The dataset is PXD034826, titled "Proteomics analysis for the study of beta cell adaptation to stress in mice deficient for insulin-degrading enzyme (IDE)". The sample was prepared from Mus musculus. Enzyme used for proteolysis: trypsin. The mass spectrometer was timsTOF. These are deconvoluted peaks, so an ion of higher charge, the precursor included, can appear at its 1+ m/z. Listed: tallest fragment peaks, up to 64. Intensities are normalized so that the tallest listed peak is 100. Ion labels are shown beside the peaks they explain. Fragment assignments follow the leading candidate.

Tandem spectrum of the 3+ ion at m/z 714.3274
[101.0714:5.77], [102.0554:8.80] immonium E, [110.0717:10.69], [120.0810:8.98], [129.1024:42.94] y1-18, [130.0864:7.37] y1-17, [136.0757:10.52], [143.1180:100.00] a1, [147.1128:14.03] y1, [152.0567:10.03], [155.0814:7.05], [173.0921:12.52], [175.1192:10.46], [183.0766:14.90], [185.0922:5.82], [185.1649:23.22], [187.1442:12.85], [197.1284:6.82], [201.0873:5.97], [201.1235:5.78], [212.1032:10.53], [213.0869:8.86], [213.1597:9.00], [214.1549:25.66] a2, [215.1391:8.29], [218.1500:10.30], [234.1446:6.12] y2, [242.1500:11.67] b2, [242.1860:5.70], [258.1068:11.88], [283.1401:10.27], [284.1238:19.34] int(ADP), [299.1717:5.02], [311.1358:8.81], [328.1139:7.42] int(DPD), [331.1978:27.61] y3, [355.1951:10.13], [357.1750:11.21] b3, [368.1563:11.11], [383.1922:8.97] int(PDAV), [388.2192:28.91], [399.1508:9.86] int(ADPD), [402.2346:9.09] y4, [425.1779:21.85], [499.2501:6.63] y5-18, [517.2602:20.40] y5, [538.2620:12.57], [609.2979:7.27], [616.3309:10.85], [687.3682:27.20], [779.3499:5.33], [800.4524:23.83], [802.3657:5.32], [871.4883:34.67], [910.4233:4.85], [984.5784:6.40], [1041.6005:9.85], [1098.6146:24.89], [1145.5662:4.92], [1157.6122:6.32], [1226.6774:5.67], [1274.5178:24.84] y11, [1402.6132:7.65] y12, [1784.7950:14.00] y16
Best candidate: (cam)-IADPDAVKPDDWDEDAPSK
Estimated confidence: moderate
Close rivals: none in contention